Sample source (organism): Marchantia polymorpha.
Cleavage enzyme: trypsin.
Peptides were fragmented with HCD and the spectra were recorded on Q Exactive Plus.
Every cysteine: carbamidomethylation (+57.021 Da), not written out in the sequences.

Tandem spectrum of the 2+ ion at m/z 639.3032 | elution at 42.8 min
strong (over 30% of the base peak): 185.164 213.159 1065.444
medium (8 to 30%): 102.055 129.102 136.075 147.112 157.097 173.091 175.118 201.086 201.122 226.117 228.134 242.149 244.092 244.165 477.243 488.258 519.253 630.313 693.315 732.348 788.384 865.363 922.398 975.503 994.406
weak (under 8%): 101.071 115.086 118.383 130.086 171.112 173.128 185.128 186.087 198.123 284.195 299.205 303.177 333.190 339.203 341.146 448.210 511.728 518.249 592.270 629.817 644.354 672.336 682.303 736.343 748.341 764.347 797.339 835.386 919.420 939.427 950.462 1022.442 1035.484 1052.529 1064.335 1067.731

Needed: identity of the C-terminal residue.
Lysine (K)

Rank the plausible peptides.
{"VIAEGDTDGSWK": "99%"}

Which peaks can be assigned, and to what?
102.055: immonium E, 129.102: y1-18, 130.086: y1-17, 147.112: y1, 173.091: int(AE-28), 185.128: int(IA), 185.164: a2, 201.086: int(AE), 213.159: b2, 284.195: b3, 333.190: y2, 477.243: y4, 592.270: y5, 693.315: y6, 865.363: y8, 994.406: y9, 1065.444: y10

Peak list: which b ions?
b2 and b3.

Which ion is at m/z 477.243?
m/z 477.243: y4, the last 4 residues (GSWK), charge 1+.